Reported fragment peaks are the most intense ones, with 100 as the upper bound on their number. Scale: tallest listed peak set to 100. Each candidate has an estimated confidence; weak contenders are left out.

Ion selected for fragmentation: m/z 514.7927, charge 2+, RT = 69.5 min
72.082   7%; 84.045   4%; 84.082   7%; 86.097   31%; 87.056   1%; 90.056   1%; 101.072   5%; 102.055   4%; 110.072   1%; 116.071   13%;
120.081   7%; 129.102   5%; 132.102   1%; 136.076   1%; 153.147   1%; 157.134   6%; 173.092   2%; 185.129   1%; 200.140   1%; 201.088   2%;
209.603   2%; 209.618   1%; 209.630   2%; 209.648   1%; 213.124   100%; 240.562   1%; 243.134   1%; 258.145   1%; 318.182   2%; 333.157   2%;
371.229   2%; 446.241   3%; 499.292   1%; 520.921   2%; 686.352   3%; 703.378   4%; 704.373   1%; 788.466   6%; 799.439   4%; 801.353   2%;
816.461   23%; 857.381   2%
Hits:
* KELQGFIPP: 0.99
Calculated mass: 1027.5702 Da | Backbone bonds with an ion: 6 of 8 | Source protein: Circadian-associated transcriptional repressor (CIART, Q8N365) | Protein's organism: Homo sapiens
Peak assignments: [(84.045, "imm. E-H2O"), (84.082, "imm. K-NH3"), (86.097, "imm. L/I"), (101.072, "imm. Q"), (102.055, "imm. E"), (116.071, "y1"), (120.081, "imm. F"), (213.124, "y2"), (243.134, "internal EL"), (258.145, "b2"), (318.182, "internal GFI"), (333.157, "internal QGF"), (371.229, "b3"), (446.241, "internal LQGF"), (499.292, "b4"), (686.352, "b6-NH3"), (703.378, "b6"), (788.466, "a7"), (799.439, "b7-NH3"), (816.461, "b7")]

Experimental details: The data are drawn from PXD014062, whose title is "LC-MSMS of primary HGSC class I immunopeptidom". Source species: Homo sapiens. The sample: material: ovarian tumor tissue; clinical group: high-grade serous ovarian carcinoma; extract: MHC class I immunoprecipitated peptides (W6/32). Was there a digestion step? No, the peptides were measured without protease treatment. Run on Q Exactive HF.